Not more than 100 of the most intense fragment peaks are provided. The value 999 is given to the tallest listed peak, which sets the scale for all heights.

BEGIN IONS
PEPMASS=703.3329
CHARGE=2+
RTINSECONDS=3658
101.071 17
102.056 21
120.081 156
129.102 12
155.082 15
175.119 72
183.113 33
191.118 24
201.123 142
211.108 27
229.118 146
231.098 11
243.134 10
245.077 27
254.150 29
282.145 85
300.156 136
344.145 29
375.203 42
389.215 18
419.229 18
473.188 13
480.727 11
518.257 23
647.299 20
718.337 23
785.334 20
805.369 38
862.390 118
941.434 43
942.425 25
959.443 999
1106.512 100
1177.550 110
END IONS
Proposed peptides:
1) EVAFPGSAEEVDR	99%
Mods: none
Elemental formula: C60H92N16O23
Calculated mass: 1404.6521 Da
Error: -0.6 ppm
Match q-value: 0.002
Observed mass: 1404.651 Da
Residues the ladder does not order: E1-V2, V11-D12
Ions assigned: 102.056: a1, 120.081: imm F, 155.082: int(PG), 175.119: y1, 201.123: a2, 211.108: b2-H2O, 229.118: b2, 282.145: b3-H2O, 300.156: b3, 344.145: int(EVD), 389.215: y3, 473.188: int(EEVD), 518.257: y4, 647.299: y5, 718.337: y6, 805.369: y7, 862.390: y8, 941.434: y9-H2O, 942.425: y9-NH3, 959.443: y9, 1106.512: y10, 1177.550: y11

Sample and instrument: Enzyme: trypsin. Spectrometer: Q Exactive.